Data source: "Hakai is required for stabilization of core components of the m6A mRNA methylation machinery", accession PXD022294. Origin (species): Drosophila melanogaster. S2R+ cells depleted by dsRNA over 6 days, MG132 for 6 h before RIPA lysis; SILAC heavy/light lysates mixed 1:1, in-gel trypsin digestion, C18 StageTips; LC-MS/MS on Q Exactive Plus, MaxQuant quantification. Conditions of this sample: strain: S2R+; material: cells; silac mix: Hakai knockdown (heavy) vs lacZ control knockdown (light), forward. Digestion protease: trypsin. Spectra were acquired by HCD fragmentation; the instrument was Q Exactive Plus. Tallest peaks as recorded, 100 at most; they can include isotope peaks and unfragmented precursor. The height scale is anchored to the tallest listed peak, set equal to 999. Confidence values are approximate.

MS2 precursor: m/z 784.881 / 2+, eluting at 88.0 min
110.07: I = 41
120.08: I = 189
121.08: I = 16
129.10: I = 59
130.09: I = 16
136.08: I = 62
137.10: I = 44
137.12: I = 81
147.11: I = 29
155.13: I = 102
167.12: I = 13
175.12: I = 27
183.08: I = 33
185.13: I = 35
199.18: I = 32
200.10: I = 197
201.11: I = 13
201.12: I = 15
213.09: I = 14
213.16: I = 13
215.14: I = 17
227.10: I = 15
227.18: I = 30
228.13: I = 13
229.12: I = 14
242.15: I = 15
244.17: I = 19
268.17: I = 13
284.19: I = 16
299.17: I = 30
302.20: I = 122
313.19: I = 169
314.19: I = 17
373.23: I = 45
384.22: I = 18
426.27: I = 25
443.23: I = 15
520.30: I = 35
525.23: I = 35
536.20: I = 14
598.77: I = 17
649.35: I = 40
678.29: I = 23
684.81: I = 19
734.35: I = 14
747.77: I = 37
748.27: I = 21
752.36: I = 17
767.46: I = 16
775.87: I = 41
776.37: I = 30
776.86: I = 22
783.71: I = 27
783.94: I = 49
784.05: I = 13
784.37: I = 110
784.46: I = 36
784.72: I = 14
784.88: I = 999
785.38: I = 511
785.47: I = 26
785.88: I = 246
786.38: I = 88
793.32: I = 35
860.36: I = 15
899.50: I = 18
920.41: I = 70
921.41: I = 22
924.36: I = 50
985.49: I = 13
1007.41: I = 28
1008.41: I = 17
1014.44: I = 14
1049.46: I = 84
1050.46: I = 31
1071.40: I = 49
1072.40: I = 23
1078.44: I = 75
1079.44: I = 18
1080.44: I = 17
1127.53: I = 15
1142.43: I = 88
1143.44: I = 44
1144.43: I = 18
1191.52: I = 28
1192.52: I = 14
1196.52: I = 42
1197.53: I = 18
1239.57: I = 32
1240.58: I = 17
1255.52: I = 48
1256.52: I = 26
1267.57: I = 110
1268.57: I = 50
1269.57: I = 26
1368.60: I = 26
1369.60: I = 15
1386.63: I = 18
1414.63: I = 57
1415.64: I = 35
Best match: R[+10.0083]FEYQADEFAFK[+8.0142] (99%)
Calculated mass: 1567.7426 Da
Share of listed intensity explained: 61%
Bond coverage: 7 of 11
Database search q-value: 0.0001
Species: Drosophila melanogaster
Neutral mass: 1567.747 Da
Peaks accounted for:
120.08: imm(F)
121.08: imm(F) 13C
136.08: imm(Y)
137.12: y1-H2O
155.13: y1
284.19: y2-H2O
302.20: y2
373.23: y3
443.23: b3
520.30: y4
525.23: b8++
598.77: b9++
649.35: y5
734.35: b5
775.87: precursor-H2O++
776.37: precursor-H2O++ 13C
784.88: precursor++
785.38: precursor++ 13C
785.88: precursor++ 13C2
786.38: precursor++ 13C3
920.41: b7
921.41: b7 13C
1049.46: b8
1050.46: b8 13C
1196.52: b9
1197.53: b9 13C
1239.57: a10
1240.58: a10 13C
1267.57: b10
1268.57: b10 13C
1269.57: b10 13C2
1386.63: a11
1414.63: b11
1415.64: b11 13C